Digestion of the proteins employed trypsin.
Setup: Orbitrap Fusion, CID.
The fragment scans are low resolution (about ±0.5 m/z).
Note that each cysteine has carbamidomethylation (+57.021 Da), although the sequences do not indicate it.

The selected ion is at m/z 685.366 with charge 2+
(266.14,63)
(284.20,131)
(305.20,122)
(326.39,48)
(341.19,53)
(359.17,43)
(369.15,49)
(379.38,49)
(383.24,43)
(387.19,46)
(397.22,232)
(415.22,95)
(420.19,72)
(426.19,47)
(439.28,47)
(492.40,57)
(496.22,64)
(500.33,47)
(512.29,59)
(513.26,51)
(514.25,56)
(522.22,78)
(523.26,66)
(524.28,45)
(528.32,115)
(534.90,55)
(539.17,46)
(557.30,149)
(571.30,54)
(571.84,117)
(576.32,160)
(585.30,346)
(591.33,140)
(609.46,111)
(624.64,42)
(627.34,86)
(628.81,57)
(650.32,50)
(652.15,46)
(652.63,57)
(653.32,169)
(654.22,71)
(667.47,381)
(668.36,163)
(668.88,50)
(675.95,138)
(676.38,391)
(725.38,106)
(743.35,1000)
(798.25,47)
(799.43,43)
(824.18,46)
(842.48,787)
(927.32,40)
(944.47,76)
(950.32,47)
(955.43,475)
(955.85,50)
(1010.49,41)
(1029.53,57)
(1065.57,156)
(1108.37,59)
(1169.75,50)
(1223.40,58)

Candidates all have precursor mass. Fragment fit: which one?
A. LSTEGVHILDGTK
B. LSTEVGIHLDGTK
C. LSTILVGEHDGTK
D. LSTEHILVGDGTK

Answer: C
Match counts for b and y ions: 9 for A, 9 for B, 16 for C and 11 for D.

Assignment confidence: secure
Annotation:
b3-H2O	284.20
y3	305.20
a4	387.19
b4-H2O	397.22
b4	415.22
y4	420.19
a5	500.33
b5	528.32
y10²⁺	534.90
y5-H2O	539.17
y5	557.30
y11-H2O²⁺	576.32
y11²⁺	585.30
b6-H2O	609.46
b6	627.34
y12²⁺	628.81
p-H2O²⁺	676.38
y7-H2O	725.38
y7	743.35
y8	842.48
y9	955.43
b10	1065.57
y11	1169.75